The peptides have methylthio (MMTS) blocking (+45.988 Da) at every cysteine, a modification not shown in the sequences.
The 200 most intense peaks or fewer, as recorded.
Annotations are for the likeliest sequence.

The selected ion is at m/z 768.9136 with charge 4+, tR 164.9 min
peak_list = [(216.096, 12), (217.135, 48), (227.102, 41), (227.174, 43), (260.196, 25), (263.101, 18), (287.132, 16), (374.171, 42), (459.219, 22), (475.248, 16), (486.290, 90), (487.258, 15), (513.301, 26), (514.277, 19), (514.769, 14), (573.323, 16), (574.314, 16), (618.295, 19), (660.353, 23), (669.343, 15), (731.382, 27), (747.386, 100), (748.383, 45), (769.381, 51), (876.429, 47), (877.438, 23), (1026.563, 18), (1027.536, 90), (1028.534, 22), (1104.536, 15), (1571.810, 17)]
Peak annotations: 216.096 is int SQ | 227.102 is int PE | 227.174 is b2 | 260.196 is y2 | 287.132 is int SQA | 486.290 is y4 | 513.301 is b5 | 573.323 is y5 | 660.353 is y6 | 669.343 is int PSELEL | 747.386 is y7 | 748.383 is y7 isotope | 876.429 is y8 | 877.438 is y8 isotope | 1104.536 is y10
Candidate sequences:
1) ILSQAPSELELQVAKTFIDLESSSPELK	0.90
PTMs: none | Theoretical neutral mass: 3071.6278 Da | Share of listed intensity explained: 54% | Backbone bonds with an ion: 9 of 27 | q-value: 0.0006 | Protein match: Small ribosomal subunit protein eS7B (RPS7B, P48164) | Neutral mass: 3071.625 Da | Order taken from the database: S3-A5, P6-I18, D19-L20, P25-E26, L27-K28

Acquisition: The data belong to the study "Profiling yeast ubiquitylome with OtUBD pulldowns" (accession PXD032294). Origin (species): Saccharomyces cerevisiae. Experimental condition: material: whole cell lysate, affinity pulldown eluate; medium: YPD; time: mid-exponential phase. The proteins had been digested by trypsin. MS/MS acquired on Q Exactive.